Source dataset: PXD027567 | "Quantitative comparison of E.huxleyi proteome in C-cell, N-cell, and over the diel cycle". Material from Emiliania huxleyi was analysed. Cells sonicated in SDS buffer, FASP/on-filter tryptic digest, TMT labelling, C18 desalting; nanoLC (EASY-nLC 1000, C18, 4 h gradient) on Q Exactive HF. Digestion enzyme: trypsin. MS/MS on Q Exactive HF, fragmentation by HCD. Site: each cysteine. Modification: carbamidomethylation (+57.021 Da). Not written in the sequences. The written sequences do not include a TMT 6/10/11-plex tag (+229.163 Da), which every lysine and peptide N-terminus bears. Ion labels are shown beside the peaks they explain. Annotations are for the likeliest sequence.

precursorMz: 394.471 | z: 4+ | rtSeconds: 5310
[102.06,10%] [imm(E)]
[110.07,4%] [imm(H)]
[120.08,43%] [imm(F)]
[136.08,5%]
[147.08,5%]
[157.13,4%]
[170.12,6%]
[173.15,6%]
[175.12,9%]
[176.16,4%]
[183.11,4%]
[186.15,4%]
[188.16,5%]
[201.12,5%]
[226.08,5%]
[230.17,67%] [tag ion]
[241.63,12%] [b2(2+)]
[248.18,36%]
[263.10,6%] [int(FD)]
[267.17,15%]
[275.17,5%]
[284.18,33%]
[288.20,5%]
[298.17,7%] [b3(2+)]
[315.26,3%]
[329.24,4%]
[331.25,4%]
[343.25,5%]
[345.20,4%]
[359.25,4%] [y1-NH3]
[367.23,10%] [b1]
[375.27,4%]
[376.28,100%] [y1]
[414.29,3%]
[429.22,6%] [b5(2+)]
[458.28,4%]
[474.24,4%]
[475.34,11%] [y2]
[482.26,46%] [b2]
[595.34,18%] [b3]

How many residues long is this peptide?
9 residues.

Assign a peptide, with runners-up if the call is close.
HDIFDNEVK - firm

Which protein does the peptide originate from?
Glycerol-3-phosphate dehydrogenase NAD-dependent N-terminal domain-containing protein (EMIHUDRAFT_458800, R1EE38), residues 49 to 57 (other genes whose proteins hold it: 3).

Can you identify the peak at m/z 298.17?
At m/z 298.17 the ion is b3(2+), which denotes the first 3 residues (HDI), charge 2+.